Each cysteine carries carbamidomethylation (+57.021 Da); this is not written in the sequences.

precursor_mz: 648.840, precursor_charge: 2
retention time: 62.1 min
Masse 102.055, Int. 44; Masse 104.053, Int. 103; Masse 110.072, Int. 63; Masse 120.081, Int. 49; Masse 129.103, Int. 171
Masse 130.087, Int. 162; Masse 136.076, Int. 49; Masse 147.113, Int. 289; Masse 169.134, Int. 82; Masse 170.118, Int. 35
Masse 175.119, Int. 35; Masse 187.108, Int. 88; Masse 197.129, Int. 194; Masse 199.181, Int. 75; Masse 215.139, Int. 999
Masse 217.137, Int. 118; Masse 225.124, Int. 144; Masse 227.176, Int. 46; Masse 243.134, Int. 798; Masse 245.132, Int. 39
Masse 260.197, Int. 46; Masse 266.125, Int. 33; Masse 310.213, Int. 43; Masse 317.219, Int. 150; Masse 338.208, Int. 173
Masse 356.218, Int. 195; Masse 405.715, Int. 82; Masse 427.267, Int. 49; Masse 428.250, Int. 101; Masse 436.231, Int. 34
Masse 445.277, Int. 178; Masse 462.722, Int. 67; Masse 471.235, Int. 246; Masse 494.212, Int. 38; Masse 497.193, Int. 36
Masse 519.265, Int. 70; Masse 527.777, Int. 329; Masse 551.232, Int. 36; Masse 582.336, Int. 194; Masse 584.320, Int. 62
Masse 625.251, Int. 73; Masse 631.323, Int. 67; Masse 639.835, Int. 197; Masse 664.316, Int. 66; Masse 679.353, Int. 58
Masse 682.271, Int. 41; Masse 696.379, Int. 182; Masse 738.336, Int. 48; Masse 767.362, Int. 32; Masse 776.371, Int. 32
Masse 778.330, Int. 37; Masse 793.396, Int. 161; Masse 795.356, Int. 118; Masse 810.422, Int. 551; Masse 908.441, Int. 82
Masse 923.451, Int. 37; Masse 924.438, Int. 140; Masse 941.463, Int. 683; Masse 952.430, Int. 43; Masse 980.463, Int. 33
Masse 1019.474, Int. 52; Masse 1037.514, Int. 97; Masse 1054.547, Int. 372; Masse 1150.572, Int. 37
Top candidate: ELLMNNHQGIK (confidence 0.99)
PTMs: none
Monoisotopic mass: 1295.6656 Da
Explained intensity: 86%
Backbone bonds with an ion: 10 of 10
Protein's organism: Homo sapiens
Measured neutral mass: 1295.665 Da
Order not fixed by the main ion series: none
Interpreted peaks: 102.055 (a1) | 104.053 (M immonium) | 110.072 (H immonium) | 129.103 (y1-H2O) | 130.087 (y1-NH3) | 147.113 (y1) | 199.181 (LL-CO internal) | 215.139 (a2) | 217.137 (LM-CO internal) | 225.124 (b2-H2O) | 227.176 (LL internal) | 243.134 (b2) | 245.132 (LM internal) | 260.197 (y2) | 266.125 (HQ internal) | 317.219 (y3) | 338.208 (b3-H2O) | 356.218 (b3) | 405.715 (y7(2+)) | 427.267 (y4-H2O) | 428.250 (y4-NH3) | 436.231 (HQGI internal) | 445.277 (y4) | 462.722 (y8-NH3(2+)) | 471.235 (y8(2+)) | 494.212 (NNHQ internal) | 497.193 (MNNH internal) | 519.265 (y9-NH3(2+)) | 527.777 (y9(2+)) | 582.336 (y5) | 584.320 (y10(2+)) | 639.835 (p-H2O(2+)) | 679.353 (y6-NH3) | 696.379 (y6) | 793.396 (y7-NH3) | 810.422 (y7) | 924.438 (y8-NH3) | 941.463 (y8) | 980.463 (b8) | 1019.474 (b9-H2O) | 1037.514 (y9-NH3) | 1054.547 (y9) | 1150.572 (b10)

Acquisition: Origin (species): Homo sapiens. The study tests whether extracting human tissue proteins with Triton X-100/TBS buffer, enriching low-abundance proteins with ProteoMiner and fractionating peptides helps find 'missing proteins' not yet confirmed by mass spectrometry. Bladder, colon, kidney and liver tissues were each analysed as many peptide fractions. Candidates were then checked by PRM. Conditions of this sample: material: kidney tissue; method: LC-MS/MS, Q Exactive HF. Ions fragmented via HCD.